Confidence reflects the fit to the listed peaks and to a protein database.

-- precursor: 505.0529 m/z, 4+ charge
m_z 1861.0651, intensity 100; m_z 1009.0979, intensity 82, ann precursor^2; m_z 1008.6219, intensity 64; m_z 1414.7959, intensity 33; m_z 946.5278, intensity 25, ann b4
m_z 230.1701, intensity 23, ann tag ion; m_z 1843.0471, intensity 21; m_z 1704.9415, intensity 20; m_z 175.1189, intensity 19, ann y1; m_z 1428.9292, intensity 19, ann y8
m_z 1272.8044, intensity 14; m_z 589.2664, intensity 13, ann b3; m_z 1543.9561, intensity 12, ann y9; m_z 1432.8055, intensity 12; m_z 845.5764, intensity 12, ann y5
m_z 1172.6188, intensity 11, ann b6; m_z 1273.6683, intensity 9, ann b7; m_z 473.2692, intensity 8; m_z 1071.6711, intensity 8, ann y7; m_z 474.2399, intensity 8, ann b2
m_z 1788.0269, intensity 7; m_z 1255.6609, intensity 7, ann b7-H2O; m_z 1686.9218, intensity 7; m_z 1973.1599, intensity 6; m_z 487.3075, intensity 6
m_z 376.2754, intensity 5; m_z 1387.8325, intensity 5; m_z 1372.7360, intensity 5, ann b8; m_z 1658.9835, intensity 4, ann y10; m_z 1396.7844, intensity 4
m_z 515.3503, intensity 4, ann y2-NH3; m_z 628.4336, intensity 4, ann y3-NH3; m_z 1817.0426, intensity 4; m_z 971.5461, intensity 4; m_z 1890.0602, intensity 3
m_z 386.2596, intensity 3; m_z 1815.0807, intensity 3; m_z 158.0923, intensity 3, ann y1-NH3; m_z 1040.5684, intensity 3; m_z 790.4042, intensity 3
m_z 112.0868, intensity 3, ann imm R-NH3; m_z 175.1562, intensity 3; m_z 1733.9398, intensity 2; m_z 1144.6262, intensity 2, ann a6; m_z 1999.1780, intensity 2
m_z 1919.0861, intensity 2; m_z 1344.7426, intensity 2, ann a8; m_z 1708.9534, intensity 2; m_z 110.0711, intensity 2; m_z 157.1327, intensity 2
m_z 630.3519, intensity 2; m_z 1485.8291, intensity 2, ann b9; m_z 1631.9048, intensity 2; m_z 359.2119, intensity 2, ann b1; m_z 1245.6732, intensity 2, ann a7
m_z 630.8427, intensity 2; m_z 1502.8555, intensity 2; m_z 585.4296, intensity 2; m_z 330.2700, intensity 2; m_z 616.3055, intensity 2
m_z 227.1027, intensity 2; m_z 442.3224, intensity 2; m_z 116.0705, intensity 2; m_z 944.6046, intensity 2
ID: [TMT6plex]-EDDK[TMT6plex]PETVIK[TMT6plex]R [0.99]
Mods: a TMT 6/10/11-plex tag on the N-terminus, a TMT 6/10/11-plex tag on K4 and a TMT 6/10/11-plex tag on K10
Calculated monoisotopic mass: 2016.1824 Da
Matched intensity: 43%
Cleavages seen: 9 of 10
Source protein: GTP:AMP phosphotransferase AK3, mitochondrial (AK3, Q9UIJ7)
Residues: 162-172
Organism: Homo sapiens

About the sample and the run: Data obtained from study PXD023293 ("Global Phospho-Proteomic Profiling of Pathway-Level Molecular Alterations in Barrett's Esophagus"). Sample from Homo sapiens. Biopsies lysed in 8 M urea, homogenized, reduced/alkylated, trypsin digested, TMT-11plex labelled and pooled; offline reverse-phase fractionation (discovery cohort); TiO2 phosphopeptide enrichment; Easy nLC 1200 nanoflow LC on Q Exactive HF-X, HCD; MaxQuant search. Sample details: material: esophageal biopsy; multiplexed: Barrett's esophagus, paired adjacent normal and non-Barrett's control biopsies. The peptides result from digestion with trypsin. The experiment used Q Exactive HF-X as its mass spectrometer. These are deconvoluted peaks, so an ion of higher charge, the precursor included, can appear at its 1+ m/z.